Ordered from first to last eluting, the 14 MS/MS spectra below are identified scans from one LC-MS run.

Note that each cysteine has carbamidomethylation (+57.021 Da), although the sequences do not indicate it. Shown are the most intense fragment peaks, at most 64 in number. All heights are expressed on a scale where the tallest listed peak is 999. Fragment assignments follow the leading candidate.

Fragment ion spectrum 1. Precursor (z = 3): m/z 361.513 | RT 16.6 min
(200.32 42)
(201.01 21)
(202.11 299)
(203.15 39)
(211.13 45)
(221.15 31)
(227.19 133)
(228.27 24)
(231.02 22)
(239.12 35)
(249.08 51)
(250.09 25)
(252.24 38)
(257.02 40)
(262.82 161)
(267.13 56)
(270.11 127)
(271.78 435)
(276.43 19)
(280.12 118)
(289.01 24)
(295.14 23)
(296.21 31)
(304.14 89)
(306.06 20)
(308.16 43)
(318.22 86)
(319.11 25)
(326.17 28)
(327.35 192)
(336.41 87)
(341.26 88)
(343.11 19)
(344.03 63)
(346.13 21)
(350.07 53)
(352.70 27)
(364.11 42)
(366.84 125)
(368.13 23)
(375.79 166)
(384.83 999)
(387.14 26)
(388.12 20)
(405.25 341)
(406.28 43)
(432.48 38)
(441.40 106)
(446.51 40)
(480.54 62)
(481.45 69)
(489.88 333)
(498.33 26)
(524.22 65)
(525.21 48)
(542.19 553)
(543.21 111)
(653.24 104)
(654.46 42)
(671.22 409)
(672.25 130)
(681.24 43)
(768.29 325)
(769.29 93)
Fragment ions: 304.14 [y2 +ER]; 405.25 [y3 +T]; 542.19 [y4 +H]; 271.78 [y4++]; 671.22 [y5 +E]; 336.41 [y5++]; 768.29 [y6 +P]; 384.83 [y6++]; 441.40 [y7++ +L]; 498.33 [y8++ +N]; 202.11 [b2 +SN]; 387.14 [y3-H2O]; 653.24 [y5-H2O]; 327.35 [y5-H2O++]; 375.79 [y6-H2O++]; 406.28 [y3 isotope]; 543.21 [y4 isotope]; 672.25 [y5 isotope]; 769.29 [y6 isotope]
Sequence: SNLPEHTER (confident)
Monoisotopic mass: 1081.5152 Da; From protein: N-acetyl-S-alkylcysteine sulfoxide monooxygenase (cmoJ, O34974)

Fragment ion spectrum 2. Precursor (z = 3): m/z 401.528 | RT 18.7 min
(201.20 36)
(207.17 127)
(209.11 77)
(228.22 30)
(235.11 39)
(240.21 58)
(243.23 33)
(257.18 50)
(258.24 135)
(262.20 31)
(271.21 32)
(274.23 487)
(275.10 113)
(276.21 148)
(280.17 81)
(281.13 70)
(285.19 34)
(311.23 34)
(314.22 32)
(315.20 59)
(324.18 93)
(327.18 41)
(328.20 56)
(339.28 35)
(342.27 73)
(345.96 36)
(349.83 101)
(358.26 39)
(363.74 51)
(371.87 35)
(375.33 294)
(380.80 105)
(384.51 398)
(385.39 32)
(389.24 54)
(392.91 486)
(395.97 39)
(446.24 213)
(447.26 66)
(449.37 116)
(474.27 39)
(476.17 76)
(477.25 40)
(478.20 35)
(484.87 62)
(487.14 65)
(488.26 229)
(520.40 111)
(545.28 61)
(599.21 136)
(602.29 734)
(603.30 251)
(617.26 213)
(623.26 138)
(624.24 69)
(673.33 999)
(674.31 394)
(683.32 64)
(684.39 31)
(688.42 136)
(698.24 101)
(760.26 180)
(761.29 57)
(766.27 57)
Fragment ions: 274.23 [y2 +VR]; 389.24 [y3 +D]; 476.17 [y4 +S]; 623.26 [y5 +F]; 760.26 [y6 +H]; 380.80 [y6++]; 449.37 [y7++ +H]; 484.87 [y8++ +A]; 520.40 [y9++ +A]; 235.11 [b2 +YA]; 207.17 [a2]; 624.24 [y5 isotope]; 761.29 [y6 isotope]
Sequence: YAAHHFSDVR (probable)
Monoisotopic mass: 1201.5629 Da; From protein: Uncharacterized methyltransferase YcgJ (ycgJ, O31474)

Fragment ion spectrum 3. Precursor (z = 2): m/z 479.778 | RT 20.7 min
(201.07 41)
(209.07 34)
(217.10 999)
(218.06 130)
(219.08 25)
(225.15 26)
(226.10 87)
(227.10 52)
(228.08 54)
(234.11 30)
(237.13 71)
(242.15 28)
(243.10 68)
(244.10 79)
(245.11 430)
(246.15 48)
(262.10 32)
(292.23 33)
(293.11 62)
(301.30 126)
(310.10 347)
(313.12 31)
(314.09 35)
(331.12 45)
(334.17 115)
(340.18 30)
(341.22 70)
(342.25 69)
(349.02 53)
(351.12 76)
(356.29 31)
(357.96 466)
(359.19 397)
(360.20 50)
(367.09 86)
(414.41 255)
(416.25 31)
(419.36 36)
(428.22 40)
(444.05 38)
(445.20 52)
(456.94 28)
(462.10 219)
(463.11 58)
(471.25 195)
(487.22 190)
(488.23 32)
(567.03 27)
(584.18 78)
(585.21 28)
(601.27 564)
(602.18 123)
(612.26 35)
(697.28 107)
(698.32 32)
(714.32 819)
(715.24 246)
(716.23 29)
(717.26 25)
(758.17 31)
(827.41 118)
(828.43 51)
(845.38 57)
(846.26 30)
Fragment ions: 262.10 [y2 +SR]; 487.22 [y4 +KP]; 601.27 [y5 +N]; 301.30 [y5++]; 714.32 [y6 +I]; 827.41 [y7 +I]; 414.41 [y7++]; 245.11 [b2 +MI]; 697.28 [b6]; 340.18 [b3-H2O]; 217.10 [a2]; 357.96 [y6++ or b3]; 488.23 [y4 isotope]; 602.18 [y5 isotope]; 698.32 [b6 isotope]; 715.24 [y6 isotope]; 828.43 [y7 isotope]
Sequence: MIINKPSR (confident)
Monoisotopic mass: 957.5430 Da; From protein: Probable xanthine dehydrogenase subunit D (pucD, O32144)

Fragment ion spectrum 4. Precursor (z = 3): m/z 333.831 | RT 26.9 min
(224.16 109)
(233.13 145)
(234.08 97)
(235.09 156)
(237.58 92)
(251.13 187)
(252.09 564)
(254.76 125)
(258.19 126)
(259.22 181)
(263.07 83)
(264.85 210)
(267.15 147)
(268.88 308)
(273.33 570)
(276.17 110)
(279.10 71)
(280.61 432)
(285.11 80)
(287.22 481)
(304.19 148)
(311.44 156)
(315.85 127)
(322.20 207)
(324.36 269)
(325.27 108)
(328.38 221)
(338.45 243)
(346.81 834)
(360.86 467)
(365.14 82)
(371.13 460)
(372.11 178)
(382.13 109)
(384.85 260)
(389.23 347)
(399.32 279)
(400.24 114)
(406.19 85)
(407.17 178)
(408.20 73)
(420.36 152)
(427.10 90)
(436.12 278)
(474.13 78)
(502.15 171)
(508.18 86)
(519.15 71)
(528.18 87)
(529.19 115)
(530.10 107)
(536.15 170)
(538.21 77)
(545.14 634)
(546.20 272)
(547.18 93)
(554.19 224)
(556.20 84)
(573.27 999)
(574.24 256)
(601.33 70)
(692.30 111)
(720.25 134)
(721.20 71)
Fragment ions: 427.10 [y3 +FFN]; 322.20 [b3 +ALH]; 436.12 [b4 +N]; 573.27 [b5 +H]; 287.22 [b5++]; 720.25 [b6 +F]; 360.86 [b6++]; 304.19 [b3-H2O]; 574.24 [b5 isotope]; 721.20 [b6 isotope]
Sequence: ALHNHFFN (probable)
Monoisotopic mass: 998.4722 Da; From protein: Uncharacterized protein YqxJ (yqxJ, P24809)

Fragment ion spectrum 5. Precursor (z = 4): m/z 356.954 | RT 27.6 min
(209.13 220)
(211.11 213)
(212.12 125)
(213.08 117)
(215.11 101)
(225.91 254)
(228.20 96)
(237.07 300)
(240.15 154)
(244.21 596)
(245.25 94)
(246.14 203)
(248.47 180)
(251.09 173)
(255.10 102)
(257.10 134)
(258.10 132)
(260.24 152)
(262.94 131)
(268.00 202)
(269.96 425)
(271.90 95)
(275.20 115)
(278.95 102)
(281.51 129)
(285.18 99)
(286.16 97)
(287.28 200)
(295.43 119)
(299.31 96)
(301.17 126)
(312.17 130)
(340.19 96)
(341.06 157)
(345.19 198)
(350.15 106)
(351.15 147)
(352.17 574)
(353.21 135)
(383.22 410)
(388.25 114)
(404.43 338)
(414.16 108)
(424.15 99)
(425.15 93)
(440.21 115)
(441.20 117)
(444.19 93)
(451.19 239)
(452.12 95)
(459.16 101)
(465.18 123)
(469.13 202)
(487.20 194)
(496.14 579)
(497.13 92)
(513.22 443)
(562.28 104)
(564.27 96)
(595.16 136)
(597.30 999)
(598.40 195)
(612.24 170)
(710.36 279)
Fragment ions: 246.14 [y2 +VK]; 383.22 [y3 +H]; 496.14 [y4 +L]; 597.30 [y5 +T]; 710.36 [y6 +I]; 404.43 [y7++ +P]; 269.96 [y7+++]; 465.18 [b8++]; 497.13 [y4 isotope]; 598.40 [y5 isotope]
Sequence: MKQETPITLHVK (confident)
Monoisotopic mass: 1423.7857 Da; From protein: Uncharacterized beta-barrel protein YwiB (ywiB, O07624)

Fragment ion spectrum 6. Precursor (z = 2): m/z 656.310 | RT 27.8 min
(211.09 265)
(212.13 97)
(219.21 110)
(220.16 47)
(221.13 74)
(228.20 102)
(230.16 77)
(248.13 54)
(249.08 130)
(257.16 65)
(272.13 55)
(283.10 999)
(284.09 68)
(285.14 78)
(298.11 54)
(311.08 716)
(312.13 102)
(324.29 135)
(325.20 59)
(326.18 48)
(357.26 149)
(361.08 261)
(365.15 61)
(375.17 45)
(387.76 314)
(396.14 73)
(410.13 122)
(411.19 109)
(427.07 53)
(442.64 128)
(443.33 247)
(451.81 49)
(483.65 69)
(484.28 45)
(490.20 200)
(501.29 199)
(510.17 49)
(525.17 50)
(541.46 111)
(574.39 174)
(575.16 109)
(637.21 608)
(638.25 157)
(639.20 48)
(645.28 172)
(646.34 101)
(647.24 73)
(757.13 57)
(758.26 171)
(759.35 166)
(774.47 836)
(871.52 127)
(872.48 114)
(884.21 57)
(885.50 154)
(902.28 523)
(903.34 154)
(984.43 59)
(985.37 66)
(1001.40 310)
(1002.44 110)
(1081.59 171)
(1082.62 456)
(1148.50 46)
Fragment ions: 361.08 [y3 +GER]; 490.20 [y4 +E]; 637.21 [y5 +F]; 774.47 [y6 +H]; 387.76 [y6++]; 902.28 [y7 +Q]; 451.81 [y7++]; 1001.40 [y8 +V]; 501.29 [y8++]; 1148.50 [y9 +F]; 311.08 [b2 +YF]; 410.13 [b3 +V]; 442.64 [y7-H2O++]; 984.43 [y8-NH3]; 283.10 [a2]; 510.17 [a4]; 638.25 [y5 isotope]; 903.34 [y7 isotope]; 1002.44 [y8 isotope]
Sequence: YFVQHFEGER (confident)
Monoisotopic mass: 1310.6044 Da; From protein: Actin-like segregation protein (alfA, S5DTP8)

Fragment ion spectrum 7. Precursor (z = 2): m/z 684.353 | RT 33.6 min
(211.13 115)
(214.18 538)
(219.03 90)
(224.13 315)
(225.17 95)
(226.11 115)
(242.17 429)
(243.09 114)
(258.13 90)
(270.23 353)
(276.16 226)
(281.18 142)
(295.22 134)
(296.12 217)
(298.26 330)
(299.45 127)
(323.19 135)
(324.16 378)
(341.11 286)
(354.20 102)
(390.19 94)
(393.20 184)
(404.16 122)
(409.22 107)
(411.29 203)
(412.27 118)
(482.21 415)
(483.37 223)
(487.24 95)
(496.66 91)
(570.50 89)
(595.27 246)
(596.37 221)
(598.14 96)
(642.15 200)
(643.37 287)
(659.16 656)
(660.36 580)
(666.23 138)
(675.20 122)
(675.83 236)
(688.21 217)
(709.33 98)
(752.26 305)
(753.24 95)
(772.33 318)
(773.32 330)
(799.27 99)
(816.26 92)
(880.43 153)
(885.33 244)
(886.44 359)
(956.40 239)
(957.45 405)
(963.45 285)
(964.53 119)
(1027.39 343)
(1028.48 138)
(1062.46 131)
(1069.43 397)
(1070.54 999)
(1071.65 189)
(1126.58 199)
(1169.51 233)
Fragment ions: 404.16 [y4]; 752.26 [y7 +SNM[Oxidation]]; 880.43 [y8 +Q]; 1027.39 [y9 +F]; 1126.58 [y10 +V]; 242.17 [b2 +QL]; 341.11 [b3 +V]; 224.13 [b2-H2O]; 323.19 [b3-H2O]; 598.14 [b5-H2O]; 799.27 [b7-H2O]; 214.18 [a2]; 324.16 [b3-NH3 or y6-H2O++]; 753.24 [y7 isotope]; 1028.48 [y9 isotope]
Sequence: QLVFQSNM[Oxidation]SGLK (probable)
Monoisotopic mass: 1366.6915 Da; From protein: 2-isopropylmalate synthase (leuA, P94565)

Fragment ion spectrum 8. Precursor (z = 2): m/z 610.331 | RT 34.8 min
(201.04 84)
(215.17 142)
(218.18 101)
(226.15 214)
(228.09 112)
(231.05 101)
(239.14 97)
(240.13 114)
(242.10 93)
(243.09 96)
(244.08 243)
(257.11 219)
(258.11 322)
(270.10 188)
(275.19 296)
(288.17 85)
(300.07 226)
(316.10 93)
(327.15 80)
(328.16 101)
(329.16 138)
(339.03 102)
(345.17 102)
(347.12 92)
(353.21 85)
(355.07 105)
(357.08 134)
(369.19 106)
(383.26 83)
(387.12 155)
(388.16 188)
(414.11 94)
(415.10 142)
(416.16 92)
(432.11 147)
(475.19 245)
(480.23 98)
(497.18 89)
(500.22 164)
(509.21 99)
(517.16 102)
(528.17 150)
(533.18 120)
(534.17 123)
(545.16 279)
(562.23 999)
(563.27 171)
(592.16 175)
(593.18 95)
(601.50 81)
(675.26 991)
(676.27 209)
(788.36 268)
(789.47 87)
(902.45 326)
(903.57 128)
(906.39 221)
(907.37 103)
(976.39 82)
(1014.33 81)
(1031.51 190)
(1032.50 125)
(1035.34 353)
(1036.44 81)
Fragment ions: 275.19 [y2 +QK]; 388.16 [y3 +I]; 475.19 [y4 +S]; 562.23 [y5 +S]; 675.26 [y6 +I]; 788.36 [y7 +L]; 902.45 [y8 +N]; 1031.51 [y9 +E]; 432.11 [b4]; 545.16 [b5 +L]; 257.11 [y2-H2O]; 258.11 [y2-NH3]; 300.07 [b3-H2O]; 414.11 [b4-H2O]; 415.10 [b4-NH3]; 528.17 [b5-NH3]; 601.50 [p-H2O++]; 563.27 [y5 isotope]; 676.27 [y6 isotope]; 789.47 [y7 isotope]; 903.57 [y8 isotope]; 1032.50 [y9 isotope]
Sequence: STENLISSIQK (confident)
Monoisotopic mass: 1218.6456 Da; From protein: DNA ligase (ligA, O31498)

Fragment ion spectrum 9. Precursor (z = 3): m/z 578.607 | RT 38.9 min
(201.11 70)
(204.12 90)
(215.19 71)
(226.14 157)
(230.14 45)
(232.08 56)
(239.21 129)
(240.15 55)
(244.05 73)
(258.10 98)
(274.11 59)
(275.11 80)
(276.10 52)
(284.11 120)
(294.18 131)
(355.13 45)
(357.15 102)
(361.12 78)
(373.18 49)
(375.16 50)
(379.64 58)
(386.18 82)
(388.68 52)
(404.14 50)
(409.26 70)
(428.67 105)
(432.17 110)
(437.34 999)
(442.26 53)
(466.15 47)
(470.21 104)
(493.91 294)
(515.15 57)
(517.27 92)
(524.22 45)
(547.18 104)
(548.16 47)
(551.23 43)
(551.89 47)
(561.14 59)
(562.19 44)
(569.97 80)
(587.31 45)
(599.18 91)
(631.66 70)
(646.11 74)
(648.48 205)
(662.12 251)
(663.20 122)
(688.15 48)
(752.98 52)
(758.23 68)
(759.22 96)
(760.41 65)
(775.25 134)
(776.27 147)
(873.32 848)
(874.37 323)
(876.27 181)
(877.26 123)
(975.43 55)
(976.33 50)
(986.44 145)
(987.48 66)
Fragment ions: 432.17 [y3 +QER]; 547.18 [y4 +D]; 274.11 [y4++]; 662.12 [y5 +D]; 775.25 [y6 +L]; 876.27 [y7 +T]; 975.43 [y8 +V]; 386.18 [b4]; 515.15 [b5 +E]; 258.10 [b5++]; 646.11 [b6 +M]; 759.22 [b7 +I]; 758.23 [y6-NH3]; 244.05 [a3]; 548.16 [y4 isotope]; 663.20 [y5 isotope]; 877.26 [y7 isotope]
Sequence: AAENEMIVTLDDQER (probable)
Monoisotopic mass: 1732.7938 Da; From protein: Phenylalanine--tRNA ligase beta subunit (pheT, P17922)

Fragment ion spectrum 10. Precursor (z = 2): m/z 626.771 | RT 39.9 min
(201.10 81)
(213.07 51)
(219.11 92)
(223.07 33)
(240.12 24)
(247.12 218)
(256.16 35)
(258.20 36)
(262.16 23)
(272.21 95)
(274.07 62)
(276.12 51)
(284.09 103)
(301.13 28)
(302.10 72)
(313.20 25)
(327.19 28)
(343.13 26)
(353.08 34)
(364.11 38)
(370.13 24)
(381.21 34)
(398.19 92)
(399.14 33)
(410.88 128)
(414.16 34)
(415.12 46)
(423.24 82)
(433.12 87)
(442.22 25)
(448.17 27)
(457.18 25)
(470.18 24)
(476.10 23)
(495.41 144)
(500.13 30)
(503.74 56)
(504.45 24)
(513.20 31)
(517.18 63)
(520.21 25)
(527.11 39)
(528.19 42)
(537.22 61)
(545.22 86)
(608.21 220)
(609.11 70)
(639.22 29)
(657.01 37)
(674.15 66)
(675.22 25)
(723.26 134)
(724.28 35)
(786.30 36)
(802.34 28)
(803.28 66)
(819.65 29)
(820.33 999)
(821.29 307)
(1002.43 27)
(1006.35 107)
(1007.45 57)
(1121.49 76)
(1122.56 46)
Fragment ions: 276.12 [y2 +EK]; 423.24 [y3 +F]; 537.22 [y4 +N]; 608.21 [y5 +A]; 723.26 [y6 +D]; 820.33 [y7 +P]; 410.88 [y7++]; 1006.35 [y8 +W]; 503.74 [y8++]; 1121.49 [y9 +D]; 247.12 [b2 +MD]; 433.12 [b3 +W]; 258.20 [y2-H2O]; 520.21 [y4-NH3]; 803.28 [y7-NH3]; 415.12 [b3-H2O]; 219.11 [a2]; 609.11 [y5 isotope]; 724.28 [y6 isotope]; 821.29 [y7 isotope]; 1007.45 [y8 isotope]; 1122.56 [y9 isotope]
Sequence: MDWPDANFEK (confident)
Monoisotopic mass: 1251.5230 Da; From protein: 6-carboxyhexanoate--CoA ligase (bioW, P53559)

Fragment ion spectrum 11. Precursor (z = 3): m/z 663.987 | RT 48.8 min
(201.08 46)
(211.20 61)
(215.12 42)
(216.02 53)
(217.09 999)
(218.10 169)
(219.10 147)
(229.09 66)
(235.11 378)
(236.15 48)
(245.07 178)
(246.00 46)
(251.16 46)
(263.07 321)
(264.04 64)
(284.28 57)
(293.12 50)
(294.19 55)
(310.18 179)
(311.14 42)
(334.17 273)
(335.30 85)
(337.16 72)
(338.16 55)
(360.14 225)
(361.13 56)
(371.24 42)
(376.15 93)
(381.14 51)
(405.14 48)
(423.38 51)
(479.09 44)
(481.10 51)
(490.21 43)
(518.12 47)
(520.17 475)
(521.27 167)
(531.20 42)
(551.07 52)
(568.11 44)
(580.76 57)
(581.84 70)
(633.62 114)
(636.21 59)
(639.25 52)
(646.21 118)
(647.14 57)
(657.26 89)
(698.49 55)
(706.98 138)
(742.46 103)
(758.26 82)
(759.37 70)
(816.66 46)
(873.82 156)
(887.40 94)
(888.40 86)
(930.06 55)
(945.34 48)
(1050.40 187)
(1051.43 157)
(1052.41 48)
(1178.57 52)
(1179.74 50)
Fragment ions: 310.18 [y2 +YK]; 520.17 [y4 +PL]; 657.26 [y5 +H]; 758.26 [y6 +T]; 887.40 [y7 +E]; 1050.40 [y8 +Y]; 1178.57 [y9 +Q]; 633.62 [y10++ +S]; 706.98 [y11++ +F]; 742.46 [y12++ +A]; 873.82 [y14++ +DF]; 930.06 [y15++ +L]; 245.07 [b2 +ML]; 360.14 [b3 +D]; 293.12 [y2-NH3]; 405.14 [y3-H2O]; 639.25 [y5-H2O]; 580.76 [y9-H2O++]; 217.09 [a2]; 361.13 [b3 isotope]; 521.27 [y4 isotope]; 1051.43 [y8 isotope]
Sequence: MLDFAFSQYETHPLYK (confident)
Monoisotopic mass: 1988.9342 Da; From protein: D-alanyl-D-alanine carboxypeptidase DacF (dacF, P38422)

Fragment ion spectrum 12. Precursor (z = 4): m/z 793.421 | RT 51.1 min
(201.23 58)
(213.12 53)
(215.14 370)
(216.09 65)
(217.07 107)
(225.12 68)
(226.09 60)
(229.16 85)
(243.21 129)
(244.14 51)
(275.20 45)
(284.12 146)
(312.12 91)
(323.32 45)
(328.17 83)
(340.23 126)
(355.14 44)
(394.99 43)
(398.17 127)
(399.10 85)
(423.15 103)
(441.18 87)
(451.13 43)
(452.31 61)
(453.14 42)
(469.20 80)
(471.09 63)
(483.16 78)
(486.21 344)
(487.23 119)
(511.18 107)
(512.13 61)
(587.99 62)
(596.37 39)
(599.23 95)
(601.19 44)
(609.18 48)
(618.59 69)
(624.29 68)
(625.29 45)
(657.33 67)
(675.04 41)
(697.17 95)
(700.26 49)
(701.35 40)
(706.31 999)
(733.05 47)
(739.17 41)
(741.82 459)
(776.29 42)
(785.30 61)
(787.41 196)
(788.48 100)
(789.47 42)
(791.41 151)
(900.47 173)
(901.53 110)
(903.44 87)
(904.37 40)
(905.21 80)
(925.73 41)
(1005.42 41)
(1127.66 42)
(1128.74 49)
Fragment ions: 275.20 [y2 +KK]; 486.21 [y4 +PN]; 599.23 [y5 +L]; 787.41 [y7 +ST]; 900.47 [y8 +L]; 1127.66 [y10 +NI]; 657.33 [y12++ +GE]; 706.31 [y13++ +P]; 741.82 [y14++ +A]; 791.41 [y15++ +V]; 905.21 [y17++ +DL]; 243.21 [b2 +EL]; 469.20 [y4-NH3]; 225.12 [b2-H2O]; 312.12 [b3-H2O]; 441.18 [b4-H2O]; 215.14 [a2]; 487.23 [y4 isotope]; 788.48 [y7 isotope]; 901.53 [y8 isotope]
Sequence: ELSEFSNANKEIDLVAPGENILSTLPNKK (confident)
Monoisotopic mass: 3169.6507 Da; From protein: Major intracellular serine protease (isp, P11018)

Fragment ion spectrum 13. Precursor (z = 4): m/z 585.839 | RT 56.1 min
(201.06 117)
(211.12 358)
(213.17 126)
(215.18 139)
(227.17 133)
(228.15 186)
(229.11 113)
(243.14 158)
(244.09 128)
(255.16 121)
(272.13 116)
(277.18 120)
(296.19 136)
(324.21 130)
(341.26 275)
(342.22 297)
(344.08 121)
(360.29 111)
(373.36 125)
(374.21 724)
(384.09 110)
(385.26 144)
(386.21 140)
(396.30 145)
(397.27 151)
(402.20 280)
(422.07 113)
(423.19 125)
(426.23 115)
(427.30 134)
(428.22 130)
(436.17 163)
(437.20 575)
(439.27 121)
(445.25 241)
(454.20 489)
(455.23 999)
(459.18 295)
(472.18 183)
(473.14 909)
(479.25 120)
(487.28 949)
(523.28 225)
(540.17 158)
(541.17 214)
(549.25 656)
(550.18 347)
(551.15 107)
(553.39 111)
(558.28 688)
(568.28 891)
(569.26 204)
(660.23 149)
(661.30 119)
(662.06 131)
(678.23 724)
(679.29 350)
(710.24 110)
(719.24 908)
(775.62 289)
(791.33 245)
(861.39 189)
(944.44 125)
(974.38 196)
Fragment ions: 402.20 [y3 +NLR]; 549.25 [y4 +F]; 678.23 [y5 +E]; 791.33 [y6 +L]; 396.30 [y6++]; 558.28 [y14+++]; 944.44 [y16++ +VD]; 454.20 [b4]; 553.39 [b5 +V]; 277.18 [b5++]; 719.24 [b13++]; 775.62 [b14++ +I]; 660.23 [y5-H2O]; 437.20 [b4-NH3]; 426.23 [a4]; 679.29 [y5 isotope]
Sequence: KILVVDDEKPIADILEFNLR (confident)
Monoisotopic mass: 2339.3100 Da; From protein: Transcriptional regulatory protein WalR (walR, P37478)

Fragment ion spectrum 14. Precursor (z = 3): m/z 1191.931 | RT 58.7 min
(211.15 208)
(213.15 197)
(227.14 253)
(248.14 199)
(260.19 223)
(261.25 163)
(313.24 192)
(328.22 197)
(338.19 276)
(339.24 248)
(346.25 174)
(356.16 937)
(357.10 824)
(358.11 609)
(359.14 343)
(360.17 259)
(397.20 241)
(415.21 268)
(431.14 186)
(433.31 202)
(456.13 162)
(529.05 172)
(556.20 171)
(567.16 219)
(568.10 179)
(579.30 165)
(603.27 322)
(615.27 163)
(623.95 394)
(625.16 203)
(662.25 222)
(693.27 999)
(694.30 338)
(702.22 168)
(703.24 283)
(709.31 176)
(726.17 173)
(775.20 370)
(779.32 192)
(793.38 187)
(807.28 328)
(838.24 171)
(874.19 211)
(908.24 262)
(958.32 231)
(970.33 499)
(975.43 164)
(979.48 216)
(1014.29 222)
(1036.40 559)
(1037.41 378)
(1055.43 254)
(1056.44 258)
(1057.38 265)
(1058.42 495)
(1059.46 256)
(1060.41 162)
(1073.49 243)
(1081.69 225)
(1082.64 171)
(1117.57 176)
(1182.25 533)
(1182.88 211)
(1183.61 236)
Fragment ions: 248.14 [y2 +TK]; 693.27 [y6]; 807.28 [y7 +N]; 908.24 [y8 +T]; 979.48 [y9 +A]; 1036.40 [y10 +G]; 623.95 [y12++ +PL]; 975.43 [y18++]; 1182.25 [y22++]; 213.15 [b2 +IV]; 793.38 [b8]; 1055.43 [b10 +VY]; 603.27 [b6-H2O]; 694.30 [y6 isotope]; 1037.41 [y10 isotope]
Sequence: IVFSSSATVYGVPETSPITEDFPLGATNPYGQTK (probable)
Monoisotopic mass: 3572.7563 Da; From protein: UDP-glucose 4-epimerase (galE, P55180)

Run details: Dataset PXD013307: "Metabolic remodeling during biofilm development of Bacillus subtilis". Sample from Bacillus subtilis subsp. subtilis NCIB 3610 = ATCC 6051 = DSM 10. Digestion of the proteins employed trypsin. Dissociation method: HCD. The fragment scans are low resolution (about ±0.5 m/z).